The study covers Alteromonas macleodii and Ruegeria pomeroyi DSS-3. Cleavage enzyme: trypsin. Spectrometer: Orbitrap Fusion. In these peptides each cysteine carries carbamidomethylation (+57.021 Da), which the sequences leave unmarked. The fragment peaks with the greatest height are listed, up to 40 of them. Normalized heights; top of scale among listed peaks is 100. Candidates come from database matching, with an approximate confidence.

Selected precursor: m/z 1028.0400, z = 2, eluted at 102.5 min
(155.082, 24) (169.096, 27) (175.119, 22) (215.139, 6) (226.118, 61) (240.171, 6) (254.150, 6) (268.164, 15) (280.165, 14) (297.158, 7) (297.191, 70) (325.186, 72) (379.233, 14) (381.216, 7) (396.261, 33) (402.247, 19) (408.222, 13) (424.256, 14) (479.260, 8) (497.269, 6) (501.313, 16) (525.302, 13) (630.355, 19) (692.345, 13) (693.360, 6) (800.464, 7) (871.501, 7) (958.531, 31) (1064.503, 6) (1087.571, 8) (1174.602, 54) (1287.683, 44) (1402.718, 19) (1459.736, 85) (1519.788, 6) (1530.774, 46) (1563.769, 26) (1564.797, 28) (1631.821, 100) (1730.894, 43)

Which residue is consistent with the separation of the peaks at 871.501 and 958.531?
The gap amounts to 87.030; the matching residue is serine (S) at residue mass 87.032.

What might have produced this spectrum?
* GPAVVTAGDISESAGIEVLNR	0.99

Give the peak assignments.
y1 at 175.119, y3 at 402.247, y4 at 501.313, y5 at 630.355, y7 at 800.464, y8 at 871.501, y9 at 958.531, y10 at 1087.571, y11 at 1174.602, y12 at 1287.683, y13 at 1402.718, y14 at 1459.736, y15 at 1530.774, y16 at 1631.821, y17 at 1730.894, b2 at 155.082, b3 at 226.118, b4 at 325.186, b5 at 424.256, b6 at 525.302, a4 at 297.191, a5 at 396.261, int(PA) at 169.096, int(PAV) at 268.164

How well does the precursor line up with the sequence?
m/z calculated: 1028.0395. Resulting error: +0.5 ppm.

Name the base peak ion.
The ion at m/z 1631.821 is y16, corresponding to the last 16 residues (TAGDISESAGIEVLNR), charge 1+.

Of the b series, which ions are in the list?
b2, b3, b4, b5 and b6.